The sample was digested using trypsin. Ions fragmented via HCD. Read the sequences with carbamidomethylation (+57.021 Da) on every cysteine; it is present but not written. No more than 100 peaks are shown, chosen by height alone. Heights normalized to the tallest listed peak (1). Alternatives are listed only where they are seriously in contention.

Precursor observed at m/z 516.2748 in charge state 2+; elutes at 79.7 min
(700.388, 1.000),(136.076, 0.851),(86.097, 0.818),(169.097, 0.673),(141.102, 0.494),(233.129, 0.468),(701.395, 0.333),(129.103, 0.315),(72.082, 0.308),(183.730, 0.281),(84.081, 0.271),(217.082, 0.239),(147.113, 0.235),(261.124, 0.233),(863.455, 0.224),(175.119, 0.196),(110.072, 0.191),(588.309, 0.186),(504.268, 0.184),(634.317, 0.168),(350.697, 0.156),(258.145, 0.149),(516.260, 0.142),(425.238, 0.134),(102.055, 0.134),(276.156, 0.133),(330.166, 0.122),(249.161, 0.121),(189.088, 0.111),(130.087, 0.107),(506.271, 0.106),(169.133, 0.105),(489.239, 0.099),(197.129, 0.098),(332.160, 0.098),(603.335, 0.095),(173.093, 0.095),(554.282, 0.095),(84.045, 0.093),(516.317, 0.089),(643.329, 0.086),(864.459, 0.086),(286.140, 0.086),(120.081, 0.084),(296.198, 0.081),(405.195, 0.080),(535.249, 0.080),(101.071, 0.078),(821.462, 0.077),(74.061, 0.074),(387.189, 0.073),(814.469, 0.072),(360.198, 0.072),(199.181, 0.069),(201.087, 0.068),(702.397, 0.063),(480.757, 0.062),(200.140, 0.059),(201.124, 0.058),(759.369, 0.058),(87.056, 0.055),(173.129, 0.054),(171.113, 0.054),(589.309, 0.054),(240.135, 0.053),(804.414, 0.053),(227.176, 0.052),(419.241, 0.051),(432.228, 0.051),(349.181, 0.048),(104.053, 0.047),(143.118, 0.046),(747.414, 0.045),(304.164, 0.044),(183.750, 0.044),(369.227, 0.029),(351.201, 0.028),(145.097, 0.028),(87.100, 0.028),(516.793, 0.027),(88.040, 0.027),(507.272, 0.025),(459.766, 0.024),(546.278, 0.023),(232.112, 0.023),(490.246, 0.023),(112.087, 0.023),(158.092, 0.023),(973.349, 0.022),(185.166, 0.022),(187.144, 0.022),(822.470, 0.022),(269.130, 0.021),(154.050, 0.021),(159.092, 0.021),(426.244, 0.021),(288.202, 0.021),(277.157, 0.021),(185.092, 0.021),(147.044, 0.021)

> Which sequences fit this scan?
APYPVVEEK
Match confidence: 0.99
Alternatives: none

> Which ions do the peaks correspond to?
y1	147.11
y2	276.16
y3	405.20
y4	504.27
y5	603.34
y6	700.39
y6^2+	350.70
y7	863.46
y7^2+	432.23
y8^2+	480.76
b2	169.10
b3	332.16
y1-H2O	129.10
y1-NH3	130.09
y2-H2O	258.15
y3-H2O	387.19
a2	141.10
a3	304.16
internal-PV-CO	169.13
internal-PV	197.13
internal-PY-CO	233.13
internal-PY	261.12
internal-PVV	296.20
internal-PVVE	425.24
internal-PVVEE	554.28
imm(V)	72.08
imm(E-H2O)	84.05
imm(K-NH3)	84.08
imm(E)	102.06
imm(Y)	136.08
y2 isotope	277.16
y6^2+ isotope	351.20
internal-PVVE isotope	426.24
y6 isotope	701.40
y6 2nd isotope	702.40
y7 isotope	864.46

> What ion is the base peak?
That peak, m/z 700.388, is y6: the last 6 residues (PVVEEK), charge 1+.